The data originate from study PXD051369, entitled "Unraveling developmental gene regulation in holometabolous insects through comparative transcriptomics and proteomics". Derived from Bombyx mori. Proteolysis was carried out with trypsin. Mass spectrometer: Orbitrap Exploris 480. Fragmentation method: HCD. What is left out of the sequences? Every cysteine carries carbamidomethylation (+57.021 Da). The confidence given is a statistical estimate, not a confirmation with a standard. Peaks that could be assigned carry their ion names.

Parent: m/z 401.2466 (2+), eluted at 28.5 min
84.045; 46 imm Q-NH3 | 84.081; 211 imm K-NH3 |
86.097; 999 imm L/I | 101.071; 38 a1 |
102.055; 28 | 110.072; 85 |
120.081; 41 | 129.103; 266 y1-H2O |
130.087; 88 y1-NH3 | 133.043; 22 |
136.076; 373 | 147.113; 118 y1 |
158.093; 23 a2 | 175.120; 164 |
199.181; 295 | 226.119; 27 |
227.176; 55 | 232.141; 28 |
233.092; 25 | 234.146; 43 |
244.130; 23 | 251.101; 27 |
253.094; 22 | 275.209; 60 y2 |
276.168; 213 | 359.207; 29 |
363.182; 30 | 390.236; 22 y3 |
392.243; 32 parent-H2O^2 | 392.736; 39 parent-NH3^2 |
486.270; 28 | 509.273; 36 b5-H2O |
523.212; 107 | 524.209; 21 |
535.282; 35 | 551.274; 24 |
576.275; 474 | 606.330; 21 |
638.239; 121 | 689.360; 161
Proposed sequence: QGLLDKK
Chance of being right: 0.80
Other candidates: IINADKK (confidence 0.10)
More than one sequence is compatible with the scan.